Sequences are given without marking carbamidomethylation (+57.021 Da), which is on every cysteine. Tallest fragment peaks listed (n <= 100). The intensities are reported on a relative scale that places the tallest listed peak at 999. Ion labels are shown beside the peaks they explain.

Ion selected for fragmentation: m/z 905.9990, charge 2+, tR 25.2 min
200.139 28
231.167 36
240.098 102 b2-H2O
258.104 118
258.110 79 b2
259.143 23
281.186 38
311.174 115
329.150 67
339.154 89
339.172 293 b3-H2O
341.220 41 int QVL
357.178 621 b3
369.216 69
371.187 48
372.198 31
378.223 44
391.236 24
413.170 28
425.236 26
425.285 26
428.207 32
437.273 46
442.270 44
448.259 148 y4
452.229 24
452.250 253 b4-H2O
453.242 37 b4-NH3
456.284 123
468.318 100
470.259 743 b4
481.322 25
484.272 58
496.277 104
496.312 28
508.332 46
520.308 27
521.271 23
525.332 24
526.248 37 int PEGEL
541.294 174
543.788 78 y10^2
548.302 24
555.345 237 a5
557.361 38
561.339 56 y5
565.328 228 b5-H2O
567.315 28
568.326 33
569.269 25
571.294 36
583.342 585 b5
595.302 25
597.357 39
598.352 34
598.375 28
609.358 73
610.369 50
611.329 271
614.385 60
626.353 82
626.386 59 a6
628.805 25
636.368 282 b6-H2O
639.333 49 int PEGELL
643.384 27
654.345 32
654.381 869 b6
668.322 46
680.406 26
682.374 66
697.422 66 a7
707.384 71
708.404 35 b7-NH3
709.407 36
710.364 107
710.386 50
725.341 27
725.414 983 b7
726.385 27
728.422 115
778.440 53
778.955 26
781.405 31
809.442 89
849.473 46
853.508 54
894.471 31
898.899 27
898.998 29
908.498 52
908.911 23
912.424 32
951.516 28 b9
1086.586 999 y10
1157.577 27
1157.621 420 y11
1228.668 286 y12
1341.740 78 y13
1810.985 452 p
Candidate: EQVLLAAPEGELLAVMK 99%
Modified residues: none
Chemical formula: C81H139N19O25S
Monoisotopic mass: 1809.9910 Da
Precursor error: -4.2 ppm
Bond coverage: 9 of 16
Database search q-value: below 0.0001
Protein match: Beta-hexosaminidase Amuc_2136 (Amuc_2136, B2UPR7)
Position in protein: 641-657
Organism: Akkermansia muciniphila
Stretches of unproven order: E1-Q2, P8-E9, G10-L12, A14-K17

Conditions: Species of origin: Akkermansia muciniphila ATCC BAA-835. Conditions of this sample: strain: ATCC BAA-835; treatment: monoculture; medium: BHI base medium; material: cell pellet; time: 24 h. The peptides result from digestion with trypsin. MS used: timsTOF Pro.